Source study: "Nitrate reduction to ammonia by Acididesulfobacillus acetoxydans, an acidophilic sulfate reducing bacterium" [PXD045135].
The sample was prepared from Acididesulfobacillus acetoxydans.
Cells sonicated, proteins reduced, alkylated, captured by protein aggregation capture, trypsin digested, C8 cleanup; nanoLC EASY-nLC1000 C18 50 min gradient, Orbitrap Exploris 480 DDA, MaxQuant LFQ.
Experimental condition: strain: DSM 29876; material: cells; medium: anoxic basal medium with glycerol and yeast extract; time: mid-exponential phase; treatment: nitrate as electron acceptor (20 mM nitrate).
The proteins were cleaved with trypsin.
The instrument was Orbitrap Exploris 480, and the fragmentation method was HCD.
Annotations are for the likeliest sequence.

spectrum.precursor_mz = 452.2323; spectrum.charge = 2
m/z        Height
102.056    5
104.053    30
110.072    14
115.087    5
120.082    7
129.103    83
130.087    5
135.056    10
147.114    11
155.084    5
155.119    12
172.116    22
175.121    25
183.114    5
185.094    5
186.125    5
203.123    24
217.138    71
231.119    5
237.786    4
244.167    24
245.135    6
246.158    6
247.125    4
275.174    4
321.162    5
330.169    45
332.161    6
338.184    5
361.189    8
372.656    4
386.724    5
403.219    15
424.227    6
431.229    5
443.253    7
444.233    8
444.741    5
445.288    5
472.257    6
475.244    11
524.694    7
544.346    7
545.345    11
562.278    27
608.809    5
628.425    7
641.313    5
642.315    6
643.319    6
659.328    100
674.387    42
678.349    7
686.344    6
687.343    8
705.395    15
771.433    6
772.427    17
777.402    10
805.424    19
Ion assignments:
* 175.121 = y1
* 338.184 = y2
* 475.244 = y3
* 562.278 = y4
* 659.328 = y5
* 330.169 = y5++
* 245.135 = b2
* 321.162 = y5-H2O++
* 217.138 = a2
* 185.094 = int PS
* 104.053 = Imm-M
* 110.072 = Imm-H
Assignment: MLPSHYR
Confidence in the match: 0.98
Modified residues: none
Explained intensity: 40%
Backbone bonds with an ion: 5 of 6
Protein: MarR-type HTH domain protein (DEACI_2638, A0A8S0VXK0)
Position in protein: 132-138
Observed mass: 902.450 Da
Order taken from the database: M1-L2